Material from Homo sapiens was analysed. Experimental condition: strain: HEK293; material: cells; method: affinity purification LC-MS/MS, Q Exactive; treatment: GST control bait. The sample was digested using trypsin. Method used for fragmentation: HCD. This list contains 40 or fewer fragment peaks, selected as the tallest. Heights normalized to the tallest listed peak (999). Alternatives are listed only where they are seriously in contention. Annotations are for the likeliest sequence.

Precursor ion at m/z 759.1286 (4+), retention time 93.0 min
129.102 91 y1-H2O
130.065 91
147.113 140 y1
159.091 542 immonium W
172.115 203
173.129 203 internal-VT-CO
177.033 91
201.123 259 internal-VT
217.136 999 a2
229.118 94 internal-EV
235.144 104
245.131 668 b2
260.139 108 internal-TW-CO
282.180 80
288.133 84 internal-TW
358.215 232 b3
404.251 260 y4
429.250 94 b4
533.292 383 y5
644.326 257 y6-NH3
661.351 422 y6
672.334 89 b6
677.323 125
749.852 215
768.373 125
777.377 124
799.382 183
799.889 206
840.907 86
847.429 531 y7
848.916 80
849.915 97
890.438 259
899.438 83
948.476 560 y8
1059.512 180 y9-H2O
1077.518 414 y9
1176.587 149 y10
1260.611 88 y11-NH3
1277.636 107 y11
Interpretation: MLLADQGQSWK[Acetyl]EEVVTVETWQEGSLK
Posterior probability: 95%
Share of listed intensity explained: 76% | Order not shown by the fragments: M1-L2, D5-Q6, G7-V15, G23-L25